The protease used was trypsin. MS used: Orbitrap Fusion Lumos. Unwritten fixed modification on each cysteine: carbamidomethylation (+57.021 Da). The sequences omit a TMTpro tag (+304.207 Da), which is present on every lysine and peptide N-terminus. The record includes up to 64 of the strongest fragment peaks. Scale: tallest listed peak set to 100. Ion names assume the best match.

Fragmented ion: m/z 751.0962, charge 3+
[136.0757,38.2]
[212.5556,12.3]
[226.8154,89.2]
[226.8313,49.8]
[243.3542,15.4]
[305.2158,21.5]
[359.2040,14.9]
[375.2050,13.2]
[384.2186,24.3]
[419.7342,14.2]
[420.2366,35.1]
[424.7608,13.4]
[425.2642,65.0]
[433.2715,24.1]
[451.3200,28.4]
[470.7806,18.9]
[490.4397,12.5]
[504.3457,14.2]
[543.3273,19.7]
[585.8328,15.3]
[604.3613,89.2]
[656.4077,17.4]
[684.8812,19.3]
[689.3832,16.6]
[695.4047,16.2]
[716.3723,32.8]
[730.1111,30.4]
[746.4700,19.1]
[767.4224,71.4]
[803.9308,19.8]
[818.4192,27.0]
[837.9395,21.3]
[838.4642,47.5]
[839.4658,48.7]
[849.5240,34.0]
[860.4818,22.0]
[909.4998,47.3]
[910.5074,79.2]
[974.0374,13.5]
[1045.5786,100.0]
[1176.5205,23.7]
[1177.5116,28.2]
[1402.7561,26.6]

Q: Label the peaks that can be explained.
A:
y1: 451.3200
y5: 849.5240
y5++: 425.2642
y10++: 684.8812
y12++: 803.9308
y13++: 860.4818
b1: 433.2715
b4: 746.4700
b6++: 470.7806
b10: 1402.7561
b8-H2O++: 585.8328
a2: 504.3457
whole tag: 305.2158

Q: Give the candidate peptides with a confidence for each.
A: QVLTHGFTVDGQGRK
Confidence in the match: secure
Looks chimeric with: ELGYAAVDDETTQQTM(+15.99)R/3 at m/z 750.03, with b3 604.3613, b4 767.4224, b5 838.4642, b6 909.4998